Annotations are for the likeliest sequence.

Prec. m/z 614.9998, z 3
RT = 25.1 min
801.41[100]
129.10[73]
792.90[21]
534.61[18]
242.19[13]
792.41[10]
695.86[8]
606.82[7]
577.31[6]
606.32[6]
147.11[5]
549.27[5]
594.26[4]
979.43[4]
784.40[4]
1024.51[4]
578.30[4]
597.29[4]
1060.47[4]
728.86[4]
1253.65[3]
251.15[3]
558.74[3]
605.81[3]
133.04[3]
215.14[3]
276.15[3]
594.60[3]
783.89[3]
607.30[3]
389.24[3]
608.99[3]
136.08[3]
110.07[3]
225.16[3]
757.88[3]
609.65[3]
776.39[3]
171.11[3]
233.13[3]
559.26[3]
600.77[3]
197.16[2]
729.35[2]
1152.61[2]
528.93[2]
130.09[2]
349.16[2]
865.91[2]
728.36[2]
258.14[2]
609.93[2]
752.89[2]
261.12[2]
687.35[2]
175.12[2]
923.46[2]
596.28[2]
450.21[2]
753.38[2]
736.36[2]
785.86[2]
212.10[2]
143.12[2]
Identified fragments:
147.11: y1
276.15: y2
389.24: y3
549.27: y4
776.39: y6
923.46: y7
1024.51: y8
1152.61: y9
1253.65: y10
695.86: y11++
801.41: y13++
534.61: y13+++
577.31: y14+++
242.19: b2
129.10: y1-H2O
130.09: y1-NH3
258.14: y2-H2O
687.35: y11-NH3++
792.41: y13-H2O++
792.90: y13-NH3++
225.16: b2-NH3
608.99: precursor-H2O+++
212.10: PN internal
349.16: PNH internal
450.21: PNHT internal
578.30: PNHTK internal
110.07: immonium H
133.04: immonium C(cam)
Shortlist: {"LKPNHTKTFNIC(cam)LEK": "99%"}
Elemental formula: C82H135N23O23S
Precursor mass error: -2.5 ppm
Explained intensity: 74%
Backbone bonds with an ion: 12 of 14
Observed mass: 1841.978 Da
Order taken from the database: P3-N4, N10-I11

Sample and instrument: Conditions of this sample: run type: standard. Fragmentation: HCD. No biological sample was used; the peptides were synthesised.